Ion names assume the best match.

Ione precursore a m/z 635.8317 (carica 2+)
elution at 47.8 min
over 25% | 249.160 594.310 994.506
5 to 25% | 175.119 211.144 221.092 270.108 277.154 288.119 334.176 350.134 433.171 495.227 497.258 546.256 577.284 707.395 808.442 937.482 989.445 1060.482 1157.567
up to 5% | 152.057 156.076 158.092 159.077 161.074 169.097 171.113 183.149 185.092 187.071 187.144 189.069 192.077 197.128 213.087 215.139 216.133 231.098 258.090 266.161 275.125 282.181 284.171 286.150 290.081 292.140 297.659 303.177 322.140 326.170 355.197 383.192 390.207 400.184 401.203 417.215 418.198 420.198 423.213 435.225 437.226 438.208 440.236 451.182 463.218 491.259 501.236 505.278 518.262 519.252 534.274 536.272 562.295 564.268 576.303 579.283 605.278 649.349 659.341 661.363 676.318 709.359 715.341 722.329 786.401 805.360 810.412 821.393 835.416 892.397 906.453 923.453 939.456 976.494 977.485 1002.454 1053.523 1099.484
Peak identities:
ion	m/z
y1-NH3	158.092
internal-GE-CO	159.077
y1	175.119
internal-IP-CO	183.149
internal-GE	187.071
internal-TI-CO	187.144
internal-TI-H2O	197.128
internal-IP	211.144
internal-ET-H2O	213.087
internal-TI	215.139
internal-YG	221.092
internal-ET	231.098
a2	249.160
internal-GET-H2O	270.108
b2	277.154
y2-NH3	286.150
internal-GET	288.119
internal-PGH	292.140
y5++	297.659
y2	303.177
b3	334.176
internal-YGE	350.134
internal-GETI	401.203
internal-PGHQ	420.198
y3-NH3	423.213
a4	435.225
y3	440.236
internal-YGET	451.182
b4	463.218
y4	497.258
a5	536.272
b5-H2O	546.256
b5	564.268
y5-NH3	577.284
y10++	579.283
y5	594.310
b6-H2O	659.341
y6	707.395
y7	808.442
y8	937.482
y9-H2O	976.494
y9-NH3	977.485
y9	994.506
y10	1157.567
Top hit: IYGETIPGHQR (prob. 0.99)
Bonds covered: 10 of 10 | Protein's organism: Ruegeria pomeroyi | Precursor neutral mass: 1269.649 Da

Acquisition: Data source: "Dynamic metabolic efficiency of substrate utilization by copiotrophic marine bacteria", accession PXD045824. The study's record names Alteromonas macleodii and Ruegeria pomeroyi DSS-3. Experimental condition: strain: DSS-3; material: cells; medium: glucose + acetate. Peptides were generated by digestion with trypsin. Spectra were acquired on Orbitrap Fusion.